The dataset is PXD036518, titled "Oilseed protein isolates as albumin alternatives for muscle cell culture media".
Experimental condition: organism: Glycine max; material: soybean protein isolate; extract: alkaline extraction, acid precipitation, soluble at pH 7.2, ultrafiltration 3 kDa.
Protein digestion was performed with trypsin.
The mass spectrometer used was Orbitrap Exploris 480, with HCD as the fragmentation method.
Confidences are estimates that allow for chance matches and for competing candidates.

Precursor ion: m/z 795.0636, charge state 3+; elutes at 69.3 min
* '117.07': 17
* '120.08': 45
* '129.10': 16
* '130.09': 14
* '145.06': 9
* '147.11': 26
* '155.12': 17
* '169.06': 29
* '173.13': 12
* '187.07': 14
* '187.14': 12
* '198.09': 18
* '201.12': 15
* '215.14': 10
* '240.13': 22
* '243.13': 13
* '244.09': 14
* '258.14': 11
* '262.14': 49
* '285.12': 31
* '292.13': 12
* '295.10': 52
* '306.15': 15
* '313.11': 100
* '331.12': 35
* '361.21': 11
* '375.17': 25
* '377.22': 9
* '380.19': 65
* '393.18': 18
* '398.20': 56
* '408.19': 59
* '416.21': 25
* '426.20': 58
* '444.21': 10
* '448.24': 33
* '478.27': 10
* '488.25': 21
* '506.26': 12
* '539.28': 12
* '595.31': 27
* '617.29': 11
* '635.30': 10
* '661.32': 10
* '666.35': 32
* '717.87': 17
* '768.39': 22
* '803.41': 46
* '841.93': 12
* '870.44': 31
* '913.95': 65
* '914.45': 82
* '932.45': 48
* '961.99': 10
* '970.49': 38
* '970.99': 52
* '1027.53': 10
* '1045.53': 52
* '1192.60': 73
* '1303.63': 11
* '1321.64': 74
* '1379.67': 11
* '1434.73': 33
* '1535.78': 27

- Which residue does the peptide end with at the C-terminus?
  K, that is, lysine.

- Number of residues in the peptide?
  22 amino acid residues.

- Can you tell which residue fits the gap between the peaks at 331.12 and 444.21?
  With a residue mass of 113.08, leucine or isoleucine (L/I) matches the gap of 113.09.

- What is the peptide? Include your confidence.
  EGGSILSGFTLEFLEHAFSVDK
Match probability: 0.99
Alternative assignments: none

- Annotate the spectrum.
  117.07 internal GS-28, 120.08 imm(F), 129.10 y1-18, 130.09 y1-17, 145.06 internal GS, 147.11 y1, 169.06 b2-18, 173.13 internal SI-28, 187.07 b2, 187.14 internal TL-28, 201.12 internal SI, 215.14 internal TL, 240.13 internal GSI-18, 243.13 internal LE, 244.09 b3, 258.14 internal GSI, 262.14 y2, 292.13 internal SGF, 306.15 internal GFT, 313.11 b4-18, 331.12 b4, 361.21 y3, 380.19 internal LEH, 393.18 internal SGFT, 416.21 a5, 426.20 b5-18, 444.21 b5, 448.24 y4, 539.28 b6-18, 595.31 y5, 661.32 y11(2+), 666.35 y6, 717.87 y12(2+), 768.39 y13(2+), 803.41 y7, 841.93 y14(2+), 870.44 y15(2+), 913.95 y16(2+), 914.45 y16(2+)+i, 932.45 y8, 961.99 y17-17(2+), 970.49 y17(2+), 970.99 y17(2+)+i, 1027.53 y9-18, 1045.53 y9, 1192.60 y10, 1303.63 y11-18, 1321.64 y11, 1434.73 y12, 1535.78 y13

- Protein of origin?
  Glycinin G1 (GY1, P04776, Glycine max), residues 216 to 237.

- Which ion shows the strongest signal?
  Assignment for m/z 313.11: b4-18, i.e. the first 4 residues (EGGS), charge 1+ after loss of water.

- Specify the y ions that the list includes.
  y1, y2, y3, y4, y5, y6, y7, y8, y9, y10, y11, y12, y13, y14, y15, y16 and y17.